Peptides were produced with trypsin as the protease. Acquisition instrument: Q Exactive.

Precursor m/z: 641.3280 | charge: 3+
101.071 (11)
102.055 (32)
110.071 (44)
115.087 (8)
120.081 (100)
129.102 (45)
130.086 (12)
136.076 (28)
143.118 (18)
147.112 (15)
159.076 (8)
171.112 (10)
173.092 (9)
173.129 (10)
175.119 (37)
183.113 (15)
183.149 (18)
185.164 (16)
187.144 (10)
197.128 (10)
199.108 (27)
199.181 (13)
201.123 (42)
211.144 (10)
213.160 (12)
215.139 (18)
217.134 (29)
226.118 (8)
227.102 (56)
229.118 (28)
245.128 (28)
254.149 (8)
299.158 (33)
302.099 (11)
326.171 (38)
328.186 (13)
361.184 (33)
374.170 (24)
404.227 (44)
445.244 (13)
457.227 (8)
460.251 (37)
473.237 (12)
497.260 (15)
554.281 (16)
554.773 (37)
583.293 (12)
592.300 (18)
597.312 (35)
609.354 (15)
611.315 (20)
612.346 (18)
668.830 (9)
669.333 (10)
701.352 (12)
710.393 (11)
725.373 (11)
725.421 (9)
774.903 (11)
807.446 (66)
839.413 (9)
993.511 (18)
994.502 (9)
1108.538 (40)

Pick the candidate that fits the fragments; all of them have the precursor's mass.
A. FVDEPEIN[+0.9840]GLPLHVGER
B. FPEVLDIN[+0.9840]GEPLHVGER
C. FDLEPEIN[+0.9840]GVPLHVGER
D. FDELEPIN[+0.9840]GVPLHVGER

B = FPEVLDIN[+0.9840]GEPLHVGER. Matched b and y ions by option: 8 for A, 20 for B, 8 for C and 8 for D.

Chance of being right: 99%
Peaks accounted for: 102.055 Imm-E | 110.071 Imm-H | 120.081 Imm-F | 175.119 y1 | 183.149 int. PL-CO | 185.164 int. VL-CO | 199.108 int. PE-CO | 201.123 int. EV-CO | 211.144 int. PL | 213.160 int. VL | 217.134 a2 | 227.102 int. PE | 229.118 int. EV | 245.128 b2 | 299.158 y5++ | 302.099 int. N[+0.9840]GE | 326.171 int. PEV | 328.186 int. VLD | 361.184 y3 | 374.170 b3 | 404.227 y7++ | 445.244 a4 | 457.227 int. EVLD | 460.251 y4 | 473.237 b4 | 497.260 y9++ | 554.281 int. PEVLD | 554.773 y10++ | 592.300 y16+++ | 597.312 y5 | 611.315 y11++ | 668.830 y12++ | 669.333 y12++ M+1 | 701.352 b6 | 710.393 y6 | 725.373 y13++ | 774.903 y14++ | 807.446 y7 | 993.511 y9 | 1108.538 y10